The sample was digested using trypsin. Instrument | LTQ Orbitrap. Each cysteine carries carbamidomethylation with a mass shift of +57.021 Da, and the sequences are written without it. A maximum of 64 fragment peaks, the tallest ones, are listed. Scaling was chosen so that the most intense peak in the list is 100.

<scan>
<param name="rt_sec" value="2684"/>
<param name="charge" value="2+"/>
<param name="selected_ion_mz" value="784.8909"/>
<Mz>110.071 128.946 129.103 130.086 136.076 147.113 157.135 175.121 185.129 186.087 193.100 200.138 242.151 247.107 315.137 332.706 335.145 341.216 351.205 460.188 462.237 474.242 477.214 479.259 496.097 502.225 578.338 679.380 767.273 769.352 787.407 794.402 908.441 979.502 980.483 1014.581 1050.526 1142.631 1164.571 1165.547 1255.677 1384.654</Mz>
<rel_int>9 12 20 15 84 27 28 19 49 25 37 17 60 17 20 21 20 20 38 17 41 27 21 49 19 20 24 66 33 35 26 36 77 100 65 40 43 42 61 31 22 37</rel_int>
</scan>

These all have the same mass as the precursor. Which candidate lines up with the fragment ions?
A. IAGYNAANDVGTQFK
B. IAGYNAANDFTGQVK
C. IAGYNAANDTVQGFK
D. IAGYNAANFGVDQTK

C
Matched b and y ions stand at 10 for A, 10 for B, 13 for C and 9 for D.

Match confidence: confident
What each peak is: y(1)-H2O 129.103 | y(1)-NH3 130.086 | Y immonium 136.076 | y(1) 147.113 | a(2) 157.135 | b(2) 185.129 | internal NA 186.087 | b(3) 242.151 | y(3) 351.205 | y(4)-NH3 462.237 | y(4) 479.259 | b(5)-NH3 502.225 | y(5) 578.338 | y(6) 679.380 | y(7) 794.402 | y(8) 908.441 | y(9) 979.502 | y(10) 1050.526 | y(11) 1164.571 | y(13) 1384.654